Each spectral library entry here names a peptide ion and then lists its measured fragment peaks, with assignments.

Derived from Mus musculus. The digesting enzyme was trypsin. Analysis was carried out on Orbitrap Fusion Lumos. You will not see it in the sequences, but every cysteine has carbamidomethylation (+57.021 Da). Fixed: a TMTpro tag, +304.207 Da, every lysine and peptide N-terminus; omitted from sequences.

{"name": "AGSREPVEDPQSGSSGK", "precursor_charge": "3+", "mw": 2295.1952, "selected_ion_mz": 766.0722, "peaks": [[115.0862, 20], [169.1330, 26], [175.1185, 14], [181.5883, 19], [204.1338, 12], [226.1181, 49, "internal PQ"], [230.1696, 97], [232.1765, 43], [277.1711, 13], [291.1656, 15], [305.2140, 54, "whole tag"], [313.1502, 17, "internal PQS"], [326.1704, 14, "internal EPV"], [338.7064, 17, "b4²⁺"], [348.2559, 20, "a1"], [376.2510, 53, "b1"], [388.2878, 30], [389.2297, 42], [394.7140, 21, "b5-NH3²⁺"], [403.2274, 23, "b5²⁺"], [433.2726, 18, "b2"], [441.1974, 39, "internal PVED"], [443.2412, 16, "b6-NH3²⁺"], [451.3199, 38, "y1"], [487.2902, 26], [501.2882, 19, "b7²⁺"], [508.3406, 87, "y2"], [517.7752, 16, "y8-NH3²⁺"], [520.3068, 14, "b3"], [565.8096, 34, "b8²⁺"], [574.3252, 16], [587.3300, 56], [595.3727, 62, "y3"], [614.3187, 17, "b9-H2O²⁺"], [619.2655, 16], [622.3364, 18], [634.3838, 18], [648.3229, 19, "y10²⁺"], [650.3313, 14], [659.3796, 41, "b4-NH3"], [676.4058, 31, "b4"], [682.4052, 37, "y4"], [721.8810, 30], [735.8779, 34, "b11²⁺"], [739.4261, 71, "y5"], [747.3643, 25], [760.4303, 21], [777.4538, 46, "a5"], [788.4209, 121, "b5-NH3"], [805.4472, 35, "b5"], [820.4034, 14], [822.4082, 26], [826.4576, 110, "y6"], [842.4137, 14, "b14-H2O²⁺"], [851.4236, 17, "b14²⁺"], [870.3936, 19], [891.4359, 46], [894.4437, 69], [896.4510, 52], [937.4905, 19, "y7-NH3"], [941.4254, 19], [970.4783, 19], [972.4877, 14], [973.4872, 23], [973.5744, 27, "a7"], [984.5399, 22, "b7-NH3"], [1001.5735, 13, "b7"], [1013.5187, 21], [1016.4658, 19], [1016.5327, 68], [1018.5311, 47], [1051.5686, 277, "y8"], [1062.0334, 24], [1068.4757, 22], [1068.5455, 55], [1070.0416, 131], [1071.5474, 23], [1072.4949, 56], [1085.5035, 289], [1088.5128, 775], [1102.6179, 38, "a8"], [1113.5824, 17, "b8-NH3"], [1114.5033, 81], [1119.5165, 18], [1130.6107, 44, "b8"], [1147.6278, 15], [1166.5972, 17, "y9"], [1173.6533, 57], [1227.6219, 13, "b9-H2O"], [1228.6115, 51, "b9-NH3"], [1245.6382, 1000, "b9"], [1470.7528, 20, "b11"], [1975.9386, 34], [1977.9290, 13], [1979.9469, 13], [1981.9463, 43], [1983.9554, 34], [1985.9558, 32], [1987.9513, 28], [2120.0403, 29]]}
Confidence in the match: very strong, 99%

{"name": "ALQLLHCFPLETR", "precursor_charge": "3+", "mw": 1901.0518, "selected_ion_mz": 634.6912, "peaks": [[110.0711, 524, "immonium H"], [120.0806, 72, "immonium F"], [136.0755, 43], [155.0926, 67], [158.0922, 45, "y1-NH3"], [166.0610, 22], [175.1188, 159, "y1"], [183.1490, 57, "internal PL-CO"], [207.0874, 23], [211.1440, 58, "internal PL"], [223.1551, 34, "internal LH-CO"], [230.1700, 104], [232.1401, 20], [232.1766, 23], [234.1234, 18], [242.1497, 53, "internal LQ"], [245.1713, 21], [251.1501, 67, "internal LH"], [259.1399, 43, "y2-NH3"], [270.1017, 28, "internal HC-CO"], [276.1665, 405, "y2"], [280.1113, 56, "internal CF-CO"], [298.0967, 130, "internal HC"], [305.2143, 97, "whole tag"], [308.1063, 46, "internal CF"], [309.2012, 71], [323.2252, 35], [336.1455, 65], [340.1865, 95, "internal PLE"], [348.2563, 49, "a1"], [370.1721, 26], [376.2514, 326, "b1"], [388.2877, 27], [390.3036, 34], [404.2827, 31], [405.2087, 35, "y3"], [411.1807, 28, "internal LHC"], [418.2984, 95], [427.1546, 56], [441.2343, 31, "internal PLET"], [445.1648, 59, "internal HCF"], [450.3172, 59], [451.3199, 204], [461.3405, 32, "a2"], [487.2556, 19, "internal FPLE"], [489.3354, 434, "b2"], [506.3621, 113], [518.2935, 33, "y4"], [522.3568, 40], [531.3822, 31], [533.3879, 27], [555.3147, 34], [567.3455, 23], [589.3996, 107, "a3"], [597.3351, 17, "y5-H2O"], [598.3192, 117, "y5-NH3"], [598.8593, 21], [615.3458, 467, "y5"], [616.3918, 40], [617.3939, 1000, "b3"], [620.3757, 21], [685.4567, 17], [686.4874, 21], [702.4828, 100, "a4"], [719.3314, 43], [729.4766, 30], [730.4778, 705, "b4"], [744.4040, 16, "y6-H2O"], [745.3878, 48, "y6-NH3"], [762.4138, 414, "y6"], [784.3436, 23], [815.5665, 41, "a5"], [829.4412, 63], [831.4362, 22], [832.4163, 19], [842.5581, 20], [843.5614, 394, "b5"], [878.4164, 17], [904.4342, 21, "y7-H2O"], [905.4189, 52, "y7-NH3"], [922.4440, 812, "y7"], [952.6257, 29, "a6"], [968.4930, 32], [980.6206, 109, "b6"], [997.6481, 40], [1042.4760, 39, "y8-NH3"], [1049.6425, 77], [1059.5024, 700, "y8"], [1112.6564, 63], [1139.6487, 70], [1172.5861, 217, "y9"], [1259.7256, 25, "a8"], [1267.7330, 23], [1285.6698, 116, "y10"], [1287.7188, 39, "b8"], [1396.7032, 24, "y11-NH3"], [1413.7261, 50, "y11"], [1526.8105, 23, "y12"], [1700.8687, 18], [1745.9337, 27]]}
Confidence in the match: very strong, 99%

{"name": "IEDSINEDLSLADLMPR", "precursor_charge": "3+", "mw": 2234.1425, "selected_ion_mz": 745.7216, "peaks": [[110.0712, 176], [120.0807, 433], [136.0757, 300], [158.0924, 51, "y1-NH3"], [159.0916, 176], [167.0815, 50], [173.1284, 121, "internal SI-CO"], [175.1189, 236, "y1"], [183.1128, 79, "internal SI-H2O"], [183.1492, 56], [185.0557, 50], [197.1284, 55], [201.1234, 176, "internal SI"], [212.1030, 175], [213.0869, 58], [215.1389, 51], [216.0979, 74, "internal NE-CO"], [226.0822, 110, "internal NE-H2O"], [227.0662, 83, "internal ED-H2O"], [228.1343, 83, "internal IN"], [229.1183, 82, "internal DL"], [230.1702, 282], [232.1769, 64], [244.0928, 206, "internal NE"], [245.0769, 68, "internal ED"], [255.1455, 320, "y2-NH3"], [272.1722, 364, "y2"], [296.1954, 81], [298.1399, 55], [300.1555, 85, "internal LAD"], [305.2146, 354, "whole tag"], [315.1460, 77], [323.2252, 165], [325.1886, 117], [342.0933, 63], [359.1200, 148, "internal NED"], [376.2519, 67], [387.1884, 79, "internal SLAD"], [388.2881, 173], [390.3038, 143, "a1"], [403.2125, 164, "y3"], [404.2827, 107], [418.2988, 493, "b1"], [433.2734, 85], [436.2556, 87], [451.3202, 822], [452.2831, 79], [453.2459, 53], [489.3352, 65], [505.3304, 171], [508.3412, 58], [516.2965, 661, "y4"], [519.3098, 135], [531.3832, 79], [535.3238, 148], [538.3522, 79], [546.3611, 65], [547.3405, 252, "b2"], [548.3735, 583], [562.3524, 68], [564.4042, 145], [579.3796, 51], [604.3627, 69], [619.3745, 71], [631.3231, 259, "y5"], [632.3921, 49], [661.4570, 71], [662.3683, 563, "b3"], [697.3664, 235], [702.3604, 439, "y6"], [706.3934, 88], [708.4012, 81], [721.4106, 139], [731.3898, 384, "b4-H2O"], [749.4003, 1000, "b4"], [771.4763, 73], [779.4390, 68], [783.4395, 52], [815.4443, 307, "y7"], [816.4785, 70], [834.4892, 130, "a5"], [839.4979, 80], [844.4743, 127, "b5-H2O"], [862.4839, 487, "b5"], [872.4663, 52], [902.4763, 684, "y8"], [939.4875, 63], [961.5143, 52], [976.5256, 170, "b6"], [1015.5598, 205, "y9"], [1083.5765, 65], [1098.5529, 67], [1105.5685, 139, "b7"], [1130.5865, 189, "y10"], [1203.5698, 63, "b8-NH3"], [1220.5955, 256, "b8"], [1259.6274, 70, "y11"], [1362.7723, 97], [1373.6710, 88, "y12"], [1402.7008, 64, "b10-H2O"]]}
Confidence in the match: very strong, 99%

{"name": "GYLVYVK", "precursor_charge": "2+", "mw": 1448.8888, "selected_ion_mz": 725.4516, "peaks": [[110.0710, 497], [112.0867, 40], [115.0864, 89], [120.0805, 335], [136.0755, 394, "immonium Y"], [141.1020, 37], [153.1020, 43], [155.0814, 56], [158.0921, 72], [159.0914, 118], [167.0811, 59], [169.0968, 40], [171.1126, 46], [173.1492, 83], [175.1187, 165], [183.1489, 92], [192.8320, 37], [193.0968, 37], [195.0762, 43], [195.0871, 41], [195.1128, 39], [199.0711, 44], [199.1074, 63], [201.1234, 46], [211.1438, 42], [212.1030, 61], [213.0868, 82], [222.1567, 70], [226.1184, 137], [227.1026, 57], [229.1669, 41], [230.1700, 707], [231.0965, 44], [232.1765, 180], [235.1071, 89], [235.1434, 52], [272.1713, 58], [284.1240, 40], [297.2012, 55], [304.2294, 56], [305.2141, 602, "whole tag"], [321.2092, 162], [322.1393, 40], [322.2406, 39], [323.2248, 412], [334.2399, 46, "a1"], [348.2560, 56], [362.2357, 365, "b1"], [376.2235, 52, "internal YLV"], [376.2513, 333], [376.2871, 49], [388.2876, 199], [392.2464, 95], [406.2621, 164], [418.2960, 136], [420.2418, 61], [433.2738, 70], [450.3161, 58], [451.3197, 1000, "y1"], [452.2839, 69], [461.2647, 47], [468.2779, 49], [478.3023, 78], [489.3350, 108], [497.3040, 257, "a2"], [505.3290, 40], [525.2991, 614, "b2"], [548.3730, 61], [550.3880, 206, "y2"], [560.3717, 87], [562.3518, 39], [564.4034, 148], [610.3887, 237, "a3"], [615.3862, 44], [633.3488, 50], [634.2533, 46], [638.3832, 740, "b3"], [702.9124, 41], [709.4568, 125, "a4"], [713.4520, 293, "y3"], [737.4514, 627, "b4"], [797.9247, 62], [799.4761, 46], [812.5199, 77, "y4"], [872.5177, 131, "a5"], [877.4675, 45], [895.4465, 46], [900.5135, 354, "b5"], [925.6013, 45, "y5"], [943.8144, 43], [949.5599, 50], [999.5851, 124, "b6"], [1083.8934, 44], [1091.6759, 39], [1119.8450, 39], [1155.6261, 67], [1203.2532, 46], [1293.7769, 185], [1312.7545, 217], [1397.1934, 44]]}
Confidence in the match: very strong, 99%

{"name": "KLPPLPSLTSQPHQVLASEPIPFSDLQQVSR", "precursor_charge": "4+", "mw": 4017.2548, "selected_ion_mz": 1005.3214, "peaks": [[110.0710, 365, "immonium H"], [115.0864, 60], [116.0704, 67], [120.0805, 435, "immonium F"], [136.0755, 394], [138.0547, 136], [155.0812, 131], [158.0921, 75, "y1-NH3"], [159.0762, 74], [159.0912, 114], [169.1333, 142], [173.1497, 71], [175.1187, 430, "y1"], [181.0968, 71], [183.1490, 112], [185.0920, 95], [197.1282, 101], [199.0714, 65], [201.1232, 88], [207.1237, 112], [211.1440, 127], [213.0864, 88], [217.1332, 80], [226.1185, 96], [227.1025, 129], [228.1340, 125], [230.1699, 602], [232.1770, 84], [233.1284, 85], [235.1186, 360], [242.1500, 85], [245.1278, 99], [284.1239, 89], [298.1759, 102, "internal LPS"], [305.2141, 663, "whole tag"], [308.1970, 108, "internal LPP"], [323.2248, 359], [326.1705, 61], [348.2567, 144], [363.1771, 198, "internal QPH"], [376.2517, 424], [388.2875, 255], [406.2620, 83], [411.8064, 87], [418.2992, 154], [434.2564, 81], [447.1870, 200, "internal PFSD"], [451.3198, 1000], [462.2460, 71, "internal PHQV"], [480.2811, 62], [523.3199, 461], [532.3216, 177], [535.3240, 83], [548.3724, 338], [550.3876, 121], [614.3170, 101, "internal PSLTSQ"], [617.3348, 62, "y5"], [642.3938, 173], [645.4252, 214], [667.3866, 68], [669.0732, 63, "b13³⁺"], [670.3884, 262], [671.4414, 236, "b7²⁺"], [675.0822, 69], [709.5224, 79, "a1"], [712.0950, 80], [717.9445, 77], [719.4801, 177], [730.4202, 533, "y6"], [732.9095, 177], [737.5165, 705, "b1"], [744.4580, 70], [787.2536, 60], [810.4702, 118], [819.4739, 65], [820.5281, 132], [845.4488, 61, "y7"], [850.6001, 887, "b2"], [855.9605, 101], [886.5596, 113], [921.5024, 61], [932.4808, 205, "y8"], [947.6506, 149, "b3"], [1079.5468, 169, "y9"], [1129.7926, 159, "a5"], [1157.7889, 868, "b5"], [1171.5354, 64], [1176.5985, 739, "y10"], [1369.7274, 72], [1386.7349, 652, "y12"], [1435.9503, 285], [1454.9562, 155, "b8"], [1507.7203, 70], [1549.9075, 271], [1588.8116, 186], [1602.8237, 197, "y14"], [1673.8427, 164, "y15"], [1731.8678, 165], [1787.9230, 67], [2009.9565, 357]]}
Confidence in the match: very strong, 99%

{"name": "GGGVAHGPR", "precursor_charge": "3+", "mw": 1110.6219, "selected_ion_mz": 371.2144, "peaks": [[110.0712, 962, "immonium H"], [111.0440, 32], [112.0869, 40, "immonium R-NH3"], [113.0709, 19], [114.0913, 38], [114.1025, 33], [115.0865, 39], [115.0887, 19], [116.0553, 19], [116.0705, 53], [118.0620, 30], [119.1017, 14], [120.0687, 68], [122.0713, 20], [136.0756, 14], [136.0869, 31], [138.0661, 11], [140.0818, 37], [141.1021, 17], [148.0865, 13], [150.0661, 17], [150.0986, 11], [151.0958, 11], [152.0818, 36], [155.0815, 68, "internal GP"], [157.1082, 17, "y1-H2O"], [158.0923, 90, "y1-NH3"], [166.0611, 44], [167.0554, 54], [167.0927, 50, "internal HG-CO"], [169.1082, 12], [172.1080, 16], [173.0921, 12], [175.1189, 405, "y1"], [177.0902, 15], [181.1083, 76, "internal AH-CO"], [185.1032, 15], [192.0767, 83], [195.0876, 158, "internal HG"], [195.1127, 17], [198.0871, 13], [205.0720, 12], [209.1033, 171, "internal AH"], [212.1393, 77], [213.1233, 32], [215.1138, 98], [223.0826, 13], [230.1701, 90], [231.0877, 12], [233.6296, 218, "y4²⁺"], [243.1451, 16], [248.1936, 15], [249.0980, 12], [255.1451, 158, "y2-NH3"], [266.1247, 74, "internal AHG"], [268.9783, 106], [269.1609, 49], [272.1718, 136, "y2"], [285.0096, 1000], [299.0617, 148], [303.0201, 71], [305.2144, 129, "whole tag"], [309.1670, 41], [312.1671, 240, "y3-NH3"], [329.1932, 656, "y3"], [355.0699, 122], [360.6518, 19], [362.2359, 111, "b1"], [388.2884, 28], [391.2623, 37, "a2"], [406.2198, 34], [419.2574, 313, "b2"], [422.2147, 17], [448.2839, 228, "a3"], [449.2254, 98, "y4-NH3"], [451.2408, 24], [451.3202, 39], [466.2519, 308, "y4"], [466.2753, 19], [475.2761, 26], [476.2787, 847, "b3"], [479.2354, 37], [485.2256, 23], [502.2521, 62], [520.2626, 27, "y5-NH3"], [536.2576, 16], [537.2889, 239, "y5"], [546.3495, 11], [547.3521, 314, "a4"], [563.3298, 13], [565.3629, 13], [575.3470, 226, "b4"], [618.3891, 15, "a5"], [636.3566, 18, "y6"], [646.3842, 52, "b5"], [651.3564, 33], [693.3792, 25, "y7"], [750.4000, 64, "y8"], [790.3953, 17], [807.4208, 93]]}
Confidence in the match: very strong, 99%